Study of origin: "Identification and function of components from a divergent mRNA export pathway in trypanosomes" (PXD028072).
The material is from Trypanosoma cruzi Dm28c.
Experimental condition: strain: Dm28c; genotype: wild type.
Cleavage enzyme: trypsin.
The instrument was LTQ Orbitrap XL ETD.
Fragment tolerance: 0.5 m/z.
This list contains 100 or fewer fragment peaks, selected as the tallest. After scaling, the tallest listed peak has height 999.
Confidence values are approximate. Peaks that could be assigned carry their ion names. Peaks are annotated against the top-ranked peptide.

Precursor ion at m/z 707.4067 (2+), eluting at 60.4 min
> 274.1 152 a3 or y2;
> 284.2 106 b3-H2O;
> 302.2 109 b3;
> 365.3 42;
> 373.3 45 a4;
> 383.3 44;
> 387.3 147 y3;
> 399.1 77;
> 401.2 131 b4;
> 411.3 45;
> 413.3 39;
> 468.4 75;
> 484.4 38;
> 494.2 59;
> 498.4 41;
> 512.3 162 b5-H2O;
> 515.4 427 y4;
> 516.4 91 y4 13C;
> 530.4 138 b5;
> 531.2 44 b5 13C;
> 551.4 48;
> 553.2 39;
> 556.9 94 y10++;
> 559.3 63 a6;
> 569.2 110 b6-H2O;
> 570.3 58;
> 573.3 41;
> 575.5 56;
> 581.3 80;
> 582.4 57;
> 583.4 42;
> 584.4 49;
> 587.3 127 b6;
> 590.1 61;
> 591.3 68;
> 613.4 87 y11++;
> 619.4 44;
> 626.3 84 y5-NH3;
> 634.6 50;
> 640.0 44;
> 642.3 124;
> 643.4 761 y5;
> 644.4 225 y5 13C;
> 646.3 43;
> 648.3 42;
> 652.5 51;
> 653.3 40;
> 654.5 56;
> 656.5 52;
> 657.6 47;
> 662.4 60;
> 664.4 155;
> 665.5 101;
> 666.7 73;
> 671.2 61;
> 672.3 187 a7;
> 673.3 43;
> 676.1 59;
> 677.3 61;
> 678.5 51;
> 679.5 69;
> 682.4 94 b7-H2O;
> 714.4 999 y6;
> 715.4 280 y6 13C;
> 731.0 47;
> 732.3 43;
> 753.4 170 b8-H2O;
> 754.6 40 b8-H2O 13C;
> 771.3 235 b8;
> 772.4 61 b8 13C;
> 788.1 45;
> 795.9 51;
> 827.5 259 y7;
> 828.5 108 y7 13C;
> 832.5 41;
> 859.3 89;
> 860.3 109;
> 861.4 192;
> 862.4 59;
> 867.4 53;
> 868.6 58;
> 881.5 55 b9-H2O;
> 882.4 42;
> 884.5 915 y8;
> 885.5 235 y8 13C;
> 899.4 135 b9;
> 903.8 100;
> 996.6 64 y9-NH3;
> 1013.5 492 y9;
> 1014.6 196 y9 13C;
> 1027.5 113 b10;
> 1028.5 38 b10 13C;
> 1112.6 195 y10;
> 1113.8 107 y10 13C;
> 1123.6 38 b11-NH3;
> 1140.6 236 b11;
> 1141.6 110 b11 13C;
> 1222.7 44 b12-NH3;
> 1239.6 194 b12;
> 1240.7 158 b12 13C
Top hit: TSIVEGIAQQIVR 0.99
Monoisotopic mass: 1412.7987 Da
Mass error: +0.1 ppm
Explained intensity: 73%
Bond coverage: 11 of 12
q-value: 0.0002
Order not shown by the fragments: T1-S2